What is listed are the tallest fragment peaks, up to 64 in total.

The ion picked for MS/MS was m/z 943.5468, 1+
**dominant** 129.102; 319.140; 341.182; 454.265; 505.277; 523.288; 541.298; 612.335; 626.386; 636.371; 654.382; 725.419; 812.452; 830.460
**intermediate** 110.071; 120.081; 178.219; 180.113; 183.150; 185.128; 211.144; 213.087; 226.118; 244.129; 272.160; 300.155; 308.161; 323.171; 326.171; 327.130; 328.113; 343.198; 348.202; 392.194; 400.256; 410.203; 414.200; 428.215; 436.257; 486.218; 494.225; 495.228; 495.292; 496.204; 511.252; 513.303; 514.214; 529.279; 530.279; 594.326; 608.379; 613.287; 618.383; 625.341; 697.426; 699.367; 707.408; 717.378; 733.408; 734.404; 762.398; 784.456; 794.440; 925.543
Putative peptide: LPDKSIASL
Assignment confidence: 99%
Modified residues: none; Calculated mass: 942.5386 Da; Cleavages seen: 8 of 8; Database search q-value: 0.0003; Protein: REST corepressor 1 (RCOR1, Q9UKL0); Neutral mass: 942.540 Da; Order not fixed by the main ion series: none
Identified fragments: 183.150 a2; 211.144 b2; 213.087 PD internal; 244.129 DK internal; 272.160 y3-H2O; 326.171 b3; 341.182 PDK internal; 400.256 KSIA internal; 428.215 PDKS internal; 436.257 b4-H2O; 454.265 b4; 513.303 a5; 523.288 b5-H2O; 541.298 b5; 612.335 PDKSIA internal; 618.383 y6; 626.386 a6; 636.371 b6-H2O; 654.382 b6; 697.426 a7; 707.408 b7-H2O; 725.419 b7; 733.408 y7; 784.456 a8; 794.440 b8-H2O; 812.452 b8; 830.460 y8; 925.543 precursor-H2O
Likely also present: AIDNPLHY (1+), giving 185.128 b2; 300.155 b3; 319.140 y2; 414.200 b4; 511.252 b5; 529.279 y4

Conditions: The sample analysed here came from Homo sapiens. Digestion enzyme: none used. Fragmentation by HCD; spectra measured on Orbitrap Fusion Lumos.